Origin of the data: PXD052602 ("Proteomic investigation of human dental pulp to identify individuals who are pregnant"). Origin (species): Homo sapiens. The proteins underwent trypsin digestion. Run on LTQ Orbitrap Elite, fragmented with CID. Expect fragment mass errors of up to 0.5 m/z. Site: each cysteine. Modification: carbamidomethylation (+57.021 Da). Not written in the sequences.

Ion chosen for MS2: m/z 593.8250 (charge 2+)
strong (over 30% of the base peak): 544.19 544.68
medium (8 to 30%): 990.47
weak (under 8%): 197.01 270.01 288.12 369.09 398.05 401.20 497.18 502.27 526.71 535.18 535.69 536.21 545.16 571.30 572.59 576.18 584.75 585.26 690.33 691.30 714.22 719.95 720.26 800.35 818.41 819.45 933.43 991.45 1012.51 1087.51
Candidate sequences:
1. LADQSGLDVIR: 30%
2. SSIKQEPIER: 30%
The evidence is split between these peptides.
Precursor neutral mass: 1185.635 Da
Ions assigned (best match): 502.27 y4, 800.35 b8, 1012.51 b10, 270.01 y2-H2O, 369.09 y3-H2O, 544.19 a6, 584.75 precursor-H2O²⁺